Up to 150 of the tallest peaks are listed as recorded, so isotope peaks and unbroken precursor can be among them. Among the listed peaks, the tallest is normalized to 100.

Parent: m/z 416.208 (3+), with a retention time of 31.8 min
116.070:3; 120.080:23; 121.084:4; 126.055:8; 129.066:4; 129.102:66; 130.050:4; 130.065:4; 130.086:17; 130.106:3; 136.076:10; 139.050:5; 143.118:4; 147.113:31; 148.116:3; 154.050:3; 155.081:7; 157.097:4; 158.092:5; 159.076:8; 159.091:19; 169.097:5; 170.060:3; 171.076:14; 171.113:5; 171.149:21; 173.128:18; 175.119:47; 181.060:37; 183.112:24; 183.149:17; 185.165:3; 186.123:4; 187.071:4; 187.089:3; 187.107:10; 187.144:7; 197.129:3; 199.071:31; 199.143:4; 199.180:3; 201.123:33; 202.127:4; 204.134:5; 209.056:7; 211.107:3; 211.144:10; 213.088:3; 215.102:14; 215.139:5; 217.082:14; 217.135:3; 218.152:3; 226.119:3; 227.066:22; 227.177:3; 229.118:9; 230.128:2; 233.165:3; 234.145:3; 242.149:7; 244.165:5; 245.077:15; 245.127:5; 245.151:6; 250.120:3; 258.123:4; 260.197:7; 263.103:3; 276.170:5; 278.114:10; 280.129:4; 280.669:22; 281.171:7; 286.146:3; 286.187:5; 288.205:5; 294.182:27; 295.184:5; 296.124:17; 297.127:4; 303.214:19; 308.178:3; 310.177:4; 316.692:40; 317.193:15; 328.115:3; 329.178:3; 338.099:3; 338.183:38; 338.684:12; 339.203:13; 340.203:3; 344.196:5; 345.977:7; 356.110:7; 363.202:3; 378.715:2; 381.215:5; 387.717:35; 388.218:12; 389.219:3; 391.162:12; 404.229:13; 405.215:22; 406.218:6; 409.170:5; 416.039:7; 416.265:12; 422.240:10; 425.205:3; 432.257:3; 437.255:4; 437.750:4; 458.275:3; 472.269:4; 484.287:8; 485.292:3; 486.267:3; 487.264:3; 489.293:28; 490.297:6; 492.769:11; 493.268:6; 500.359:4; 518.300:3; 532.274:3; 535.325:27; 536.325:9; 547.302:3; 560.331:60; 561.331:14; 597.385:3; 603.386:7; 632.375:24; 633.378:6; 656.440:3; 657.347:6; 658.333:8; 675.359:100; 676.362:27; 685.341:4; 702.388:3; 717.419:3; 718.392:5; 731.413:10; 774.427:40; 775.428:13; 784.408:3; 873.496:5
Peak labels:
175.12: y1 +R
303.21: y2 +K
489.29: y3 +W
245.15: y3++
560.33: y4 +A
280.67: y4++
675.36: y5 +D
338.18: y5++
774.43: y6 +V
387.72: y6++
873.50: y7 +V
437.26: y7++
245.08: b2 +ED
158.09: y1-NH3
286.19: y2-NH3
472.27: y3-NH3
657.35: y5-H2O
658.33: y5-NH3
329.18: y5-H2O++
378.72: y6-H2O++
492.77: y8-H2O++
227.07: b2-H2O
356.11: b3-H2O
217.08: a2
159.09: immonium W
281.17: y4++ M+1
338.68: y5++ M+1
388.22: y6++ M+1
490.30: y3 M+1
493.27: y8-H2O++ M+1
561.33: y4 M+1
676.36: y5 M+1
775.43: y6 M+1
Possible sequences:
- EDEVVDAWKR 0.99
Modified residues: none
Bonds covered: 8 of 9
Stretches of unproven order: E1-D2

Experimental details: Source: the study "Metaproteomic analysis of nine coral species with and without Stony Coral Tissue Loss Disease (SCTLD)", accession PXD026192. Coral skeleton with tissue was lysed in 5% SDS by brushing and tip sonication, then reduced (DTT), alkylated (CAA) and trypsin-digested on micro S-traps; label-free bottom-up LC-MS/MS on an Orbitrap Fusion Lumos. Recorded for this sample: organism: Pseudodiploria clivosa; material: coral nubbin (tissue with skeleton). Cleaved with trypsin. Run on Orbitrap Fusion Lumos.